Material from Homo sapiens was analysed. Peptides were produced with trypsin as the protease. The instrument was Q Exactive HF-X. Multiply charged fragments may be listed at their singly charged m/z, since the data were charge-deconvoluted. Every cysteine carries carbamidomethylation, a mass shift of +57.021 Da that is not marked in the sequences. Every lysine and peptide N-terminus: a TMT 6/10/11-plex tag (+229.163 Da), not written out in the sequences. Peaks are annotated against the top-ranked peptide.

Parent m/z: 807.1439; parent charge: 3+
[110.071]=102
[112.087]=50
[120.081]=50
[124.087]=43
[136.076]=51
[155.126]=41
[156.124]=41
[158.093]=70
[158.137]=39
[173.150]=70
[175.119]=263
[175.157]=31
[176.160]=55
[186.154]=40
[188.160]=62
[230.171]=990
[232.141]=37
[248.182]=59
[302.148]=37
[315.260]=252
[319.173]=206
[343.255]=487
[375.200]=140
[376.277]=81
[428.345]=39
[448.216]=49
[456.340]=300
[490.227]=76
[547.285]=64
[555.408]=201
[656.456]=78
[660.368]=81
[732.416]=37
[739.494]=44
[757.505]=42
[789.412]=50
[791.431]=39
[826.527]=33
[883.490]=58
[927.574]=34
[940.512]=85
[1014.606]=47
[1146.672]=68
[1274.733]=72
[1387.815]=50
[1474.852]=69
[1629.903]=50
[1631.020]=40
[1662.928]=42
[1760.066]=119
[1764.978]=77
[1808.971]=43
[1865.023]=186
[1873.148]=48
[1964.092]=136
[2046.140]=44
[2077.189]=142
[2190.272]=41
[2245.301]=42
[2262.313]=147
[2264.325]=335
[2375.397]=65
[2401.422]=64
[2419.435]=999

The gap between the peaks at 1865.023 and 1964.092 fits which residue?
Observed 99.069, residue mass 99.068, matched to valine (V).

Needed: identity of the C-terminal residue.
Arginine, written R.

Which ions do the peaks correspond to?
prec 2419.435
tag ion 230.171
b1 343.255
b2 456.340
y1 175.119
a1 315.260
y3 319.173
b3 555.408
y15 1865.023
y17 2077.189
y16 1964.092
b12 1760.066
y6 660.368
b4 656.456
y9 1274.733
y1-NH3 158.093
y11 1474.852
y8 1146.672
y5 547.285
y7 789.412
y10 1387.815
imm R-NH3 112.087
y4 448.216
b13 1873.148
b8-H2O 1014.606
b5-H2O 739.494
y13 1662.928
b5 757.505
b17 2245.301
b11 1631.020
a2 428.345
y3-NH3 302.148
y2 232.141
b7-H2O 927.574
b6-H2O 826.527

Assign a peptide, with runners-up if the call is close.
{"LLVTTSTSLQKEIVESGR": "99%"}

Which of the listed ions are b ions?
b1, b2, b3, b4, b5, b11, b12, b13 and b17.

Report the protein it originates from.
Huntingtin-interacting protein 1-related protein (HIP1R, O75146), residues 836 to 853.